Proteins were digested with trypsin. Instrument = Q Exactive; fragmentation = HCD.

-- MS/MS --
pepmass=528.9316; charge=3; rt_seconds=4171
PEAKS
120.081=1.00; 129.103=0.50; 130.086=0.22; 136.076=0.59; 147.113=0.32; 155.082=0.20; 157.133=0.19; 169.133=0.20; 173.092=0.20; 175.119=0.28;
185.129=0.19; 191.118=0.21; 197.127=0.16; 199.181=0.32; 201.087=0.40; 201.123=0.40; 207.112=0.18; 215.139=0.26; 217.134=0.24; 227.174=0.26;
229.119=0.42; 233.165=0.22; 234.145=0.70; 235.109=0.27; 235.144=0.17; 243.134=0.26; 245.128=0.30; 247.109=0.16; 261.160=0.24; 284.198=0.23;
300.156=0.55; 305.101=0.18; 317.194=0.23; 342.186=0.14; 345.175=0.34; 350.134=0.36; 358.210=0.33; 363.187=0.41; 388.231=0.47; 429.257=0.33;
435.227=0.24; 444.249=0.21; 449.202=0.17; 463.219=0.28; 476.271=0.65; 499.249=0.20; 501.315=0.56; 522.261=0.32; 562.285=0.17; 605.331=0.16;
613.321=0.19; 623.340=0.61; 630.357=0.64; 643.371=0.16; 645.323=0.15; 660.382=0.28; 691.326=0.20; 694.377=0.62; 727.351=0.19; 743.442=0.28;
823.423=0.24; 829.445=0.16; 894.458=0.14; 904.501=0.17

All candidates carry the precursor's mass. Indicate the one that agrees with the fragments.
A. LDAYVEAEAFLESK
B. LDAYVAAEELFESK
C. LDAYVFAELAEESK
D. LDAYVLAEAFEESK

Option A. Matched fragment ions of the b and y series: 13 for A, 8 for B, 7 for C and 7 for D.

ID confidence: near certain
Ion assignments: {"y1 +K": 147.11, "y2 +S": 234.15, "y3 +E": 363.19, "y4 +L": 476.27, "y5 +F": 623.34, "y6 +A": 694.38, "y7 +E": 823.42, "y8 +A": 894.46, "b2 +LD": 229.12, "b3 +A": 300.16, "b4 +Y": 463.22, "b5 +V": 562.29, "b6 +E": 691.33, "y1-H2O": 129.10, "y1-NH3": 130.09, "y3-H2O": 345.18, "y3-H2O++": 173.09, "y5-H2O": 605.33, "y13-H2O++": 727.35, "a2": 201.12, "a4": 435.23, "internal EA": 201.09, "internal AY-CO": 207.11, "internal LE-CO": 215.14, "internal FL-CO": 233.17, "internal AY": 235.11, "internal LE": 243.13, "internal FL": 261.16, "internal DAY": 350.13, "internal DAYV": 449.20, "imm. F": 120.08, "imm. Y": 136.08}